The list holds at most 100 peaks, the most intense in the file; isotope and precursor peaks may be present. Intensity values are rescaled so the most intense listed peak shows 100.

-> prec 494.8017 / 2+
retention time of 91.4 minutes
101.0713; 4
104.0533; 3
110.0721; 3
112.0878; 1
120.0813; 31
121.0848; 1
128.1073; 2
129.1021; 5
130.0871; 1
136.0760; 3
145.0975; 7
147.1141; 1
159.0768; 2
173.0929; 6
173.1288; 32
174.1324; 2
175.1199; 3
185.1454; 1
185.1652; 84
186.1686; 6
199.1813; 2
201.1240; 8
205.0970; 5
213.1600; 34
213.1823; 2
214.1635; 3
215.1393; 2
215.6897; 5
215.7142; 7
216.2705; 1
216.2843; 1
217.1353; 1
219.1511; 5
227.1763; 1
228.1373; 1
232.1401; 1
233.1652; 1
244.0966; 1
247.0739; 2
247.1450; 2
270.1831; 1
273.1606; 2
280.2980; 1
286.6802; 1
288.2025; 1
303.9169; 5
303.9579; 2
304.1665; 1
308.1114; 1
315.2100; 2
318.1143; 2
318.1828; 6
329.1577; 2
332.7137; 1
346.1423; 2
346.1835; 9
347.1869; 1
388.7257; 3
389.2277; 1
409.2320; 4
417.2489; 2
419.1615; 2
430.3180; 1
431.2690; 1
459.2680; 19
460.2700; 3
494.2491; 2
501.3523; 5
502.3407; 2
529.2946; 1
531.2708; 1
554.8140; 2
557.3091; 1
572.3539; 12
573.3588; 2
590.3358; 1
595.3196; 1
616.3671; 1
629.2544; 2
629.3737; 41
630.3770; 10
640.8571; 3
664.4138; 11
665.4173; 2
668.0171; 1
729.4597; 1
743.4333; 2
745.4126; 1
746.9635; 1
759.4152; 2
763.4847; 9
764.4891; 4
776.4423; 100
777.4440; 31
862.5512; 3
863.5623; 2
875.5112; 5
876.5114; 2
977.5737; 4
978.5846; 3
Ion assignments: imm R-NH3 112.0878, imm F 120.0813, imm F iso1 121.0848, y1 175.1199, a2 185.1652, a2 iso1 186.1686, int(LL-CO) 199.1813, int(FG) 205.0970, b2 213.1600, b2 iso1 214.1635, int(VF-CO) 219.1511, int(LL) 227.1763, y2 232.1401, int(VF) 247.1450, y5^2+ 286.6802, int(VFG) 304.1665, int(FGL) 318.1828, y3-NH3 329.1577, y3 346.1835, y3 iso1 347.1869, y7^2+ 388.7257, y7^2+ iso1 389.2277, b4 417.2489, int(FGLL) 431.2690, y4 459.2680, y4 iso1 460.2700, y5 572.3539, y5 iso1 573.3588, y6 629.3737, y6 iso1 630.3770, y7-NH3 759.4152, y7 776.4423, y7 iso1 777.4440, y8 875.5112, y8 iso1 876.5114
Ranking:
#1 LVFGLLNGR: near certain, 99%
Elemental formula: C46H77N13O11
Error: +2.3 ppm
Matched intensity: 69%
Order taken from the database: none

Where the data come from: Source organism: Mus musculus. Conditions of this sample: genotype: wild type; health: healthy. The enzyme used for digestion was trypsin. Which instrument and fragmentation? Q Exactive HF-X and HCD.